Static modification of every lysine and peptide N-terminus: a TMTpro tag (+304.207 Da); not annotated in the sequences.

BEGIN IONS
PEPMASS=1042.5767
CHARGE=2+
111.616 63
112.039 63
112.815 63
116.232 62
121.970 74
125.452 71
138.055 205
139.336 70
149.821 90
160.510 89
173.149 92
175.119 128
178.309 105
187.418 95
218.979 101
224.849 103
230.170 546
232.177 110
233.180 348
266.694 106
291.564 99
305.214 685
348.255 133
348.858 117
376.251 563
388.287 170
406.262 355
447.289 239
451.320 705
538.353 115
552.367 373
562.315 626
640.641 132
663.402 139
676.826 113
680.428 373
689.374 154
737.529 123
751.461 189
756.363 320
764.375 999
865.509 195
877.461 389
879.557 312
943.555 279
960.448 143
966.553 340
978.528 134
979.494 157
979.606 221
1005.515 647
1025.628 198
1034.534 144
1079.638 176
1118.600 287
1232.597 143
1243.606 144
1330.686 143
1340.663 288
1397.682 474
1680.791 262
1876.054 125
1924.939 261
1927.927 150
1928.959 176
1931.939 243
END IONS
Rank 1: AADSDLQITNAQTK 99%
Modified residues: only the fixed ones
Molecular formula: C76[13C]14H152N20[15N]4O31
Theoretical neutral mass: 2083.1406 Da
Precursor error: -0.9 ppm
Explained intensity: 46%
From protein: E3 ubiquitin-protein ligase RBBP6 (Rbbp6, P97868)
Species: Mus musculus
Observed mass: 2083.139 Da
Order not fixed by the main ion series: S4-D5
Peak labels:
b5	764.375
y1	451.320
cleaved tag	305.214
b7	1005.515
b3	562.315
b1	376.251
b6	877.461
y2	552.367
y3	680.428
y6	966.553
b8	1118.600
b2	447.289
y5	865.509
y4	751.461
y7	1079.638
y3-NH3	663.402
a1	348.255

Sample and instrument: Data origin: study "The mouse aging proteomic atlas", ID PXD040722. The sample was sourced from Mus musculus. Sample conditions: strain: C57BL/6J; genotype: wild type; mixed in run: ages 6, 15, 24 and 30 months. Proteins were cut into peptides with trypsin. Instrument for these spectra: Orbitrap Fusion Lumos.